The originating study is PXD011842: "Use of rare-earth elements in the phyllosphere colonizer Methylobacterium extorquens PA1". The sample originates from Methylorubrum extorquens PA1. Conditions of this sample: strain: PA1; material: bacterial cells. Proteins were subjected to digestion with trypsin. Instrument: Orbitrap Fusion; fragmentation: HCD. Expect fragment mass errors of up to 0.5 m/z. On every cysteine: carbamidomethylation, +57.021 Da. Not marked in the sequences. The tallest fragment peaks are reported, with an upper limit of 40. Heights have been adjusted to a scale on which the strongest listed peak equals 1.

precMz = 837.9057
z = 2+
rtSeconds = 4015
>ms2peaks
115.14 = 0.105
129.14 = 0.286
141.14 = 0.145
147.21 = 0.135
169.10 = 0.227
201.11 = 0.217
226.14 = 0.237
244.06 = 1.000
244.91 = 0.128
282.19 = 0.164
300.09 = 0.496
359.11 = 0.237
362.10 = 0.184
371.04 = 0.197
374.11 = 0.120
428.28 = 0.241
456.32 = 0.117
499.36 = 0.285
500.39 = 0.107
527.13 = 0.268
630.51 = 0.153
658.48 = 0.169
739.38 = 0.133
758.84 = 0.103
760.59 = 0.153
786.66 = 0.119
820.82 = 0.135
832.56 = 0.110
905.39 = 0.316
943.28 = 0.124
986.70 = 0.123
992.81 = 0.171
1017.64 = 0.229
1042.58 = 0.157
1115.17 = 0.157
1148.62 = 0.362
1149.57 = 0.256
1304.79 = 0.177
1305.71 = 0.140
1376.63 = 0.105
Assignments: 147.21 = y1 +K | 244.06 = y2 +P | 359.11 = y3 +D | 630.51 = y6 +GLT | 1017.64 = y9 +QQM | 1148.62 = y10 +M | 1304.79 = y12 +GV | 169.10 = b2 +AP | 300.09 = b3 +M | 371.04 = b4 +A | 428.28 = b5 +G | 527.13 = b6 +V | 658.48 = b7 +M | 129.14 = y1-H2O | 226.14 = y2-H2O | 282.19 = b3-H2O | 141.14 = a2 | 499.36 = a6 | 1149.57 = y10 isotope | 1305.71 = y12 isotope
Call: APMAGVMQQMGLTDPK 0.99
Mods: none
Calculated monoisotopic mass: 1673.7939 Da
Precursor mass error: +1.7 ppm
Explained intensity: 65%
Neutral mass: 1673.797 Da
Order not shown by the fragments: A1-P2, Q8-M10, G11-T13